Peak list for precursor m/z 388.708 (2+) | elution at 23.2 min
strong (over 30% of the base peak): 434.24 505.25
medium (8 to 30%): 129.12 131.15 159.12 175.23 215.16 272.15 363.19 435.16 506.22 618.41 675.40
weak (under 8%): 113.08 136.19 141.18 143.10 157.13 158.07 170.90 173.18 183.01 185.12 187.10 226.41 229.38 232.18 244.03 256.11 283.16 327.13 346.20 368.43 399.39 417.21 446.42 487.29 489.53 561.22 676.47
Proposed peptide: TGIAAMGR
Est. probability: 99%
Molecular formula: C31H57N11O10S; Calculated monoisotopic mass: 775.4011 Da; Bond coverage: 7 of 7; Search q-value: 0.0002; Residues the ladder does not order: none
Fragment ions: 131.15 a(2) | 141.18 b(2)-H2O | 157.13 y(1)-H2O | 158.07 y(1)-NH3 | 159.12 b(2) | 175.23 y(1) | 215.16 y(2)-NH3 | 232.18 y(2) | 272.15 b(3) | 346.20 y(3)-NH3 | 363.19 y(3) | 417.21 y(4)-NH3 | 434.24 y(4) | 435.16 y(4) M+1 | 487.29 y(5)-H2O | 505.25 y(5) | 506.22 y(5) M+1 | 618.41 y(6) | 675.40 y(7) | 676.47 y(7) M+1

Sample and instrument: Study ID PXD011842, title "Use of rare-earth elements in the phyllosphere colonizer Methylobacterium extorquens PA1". Species sampled: Methylorubrum extorquens PA1. Experimental condition: strain: PA1; material: bacterial cells. Cleavage enzyme: trypsin. Setup: Orbitrap Fusion, HCD. Fragment tolerance: 0.5 m/z.